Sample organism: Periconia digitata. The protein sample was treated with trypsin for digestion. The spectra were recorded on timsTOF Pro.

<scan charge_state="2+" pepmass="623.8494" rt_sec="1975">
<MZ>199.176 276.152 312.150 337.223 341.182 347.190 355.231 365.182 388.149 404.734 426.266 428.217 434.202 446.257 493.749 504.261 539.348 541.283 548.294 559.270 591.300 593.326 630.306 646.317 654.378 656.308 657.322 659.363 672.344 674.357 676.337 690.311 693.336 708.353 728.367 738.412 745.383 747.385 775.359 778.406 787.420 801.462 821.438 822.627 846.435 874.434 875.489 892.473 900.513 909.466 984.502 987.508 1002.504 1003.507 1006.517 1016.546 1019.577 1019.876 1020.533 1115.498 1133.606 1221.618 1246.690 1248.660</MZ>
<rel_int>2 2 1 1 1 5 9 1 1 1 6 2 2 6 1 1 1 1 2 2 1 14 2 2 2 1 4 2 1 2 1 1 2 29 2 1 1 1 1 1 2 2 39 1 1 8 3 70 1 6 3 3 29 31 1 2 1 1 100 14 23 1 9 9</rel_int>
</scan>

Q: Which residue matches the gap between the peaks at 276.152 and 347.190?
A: Difference 71.038, in line with alanine (A) (residue mass 71.037).

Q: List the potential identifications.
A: IIQALDFVAEK (99%)

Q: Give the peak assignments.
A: 199.176 a2, 276.152 y2, 337.223 b3-H2O, 347.190 y3, 355.231 b3, 426.266 b4, 446.257 y4, 539.348 b5, 593.326 y5, 654.378 b6, 708.353 y6, 821.438 y7, 892.473 y8, 900.513 b8, 1002.504 y9-H2O, 1003.507 y9-NH3, 1020.533 y9, 1133.606 y10, 1246.690 precursor

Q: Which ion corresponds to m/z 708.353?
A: The peak at m/z 708.353 is assigned to y6, which represents the last 6 residues (DFVAEK), charge 1+.

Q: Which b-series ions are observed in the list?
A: b3, b4, b5, b6 and b8.

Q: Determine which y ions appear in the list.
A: y2, y3, y4, y5, y6, y7, y8, y9 and y10.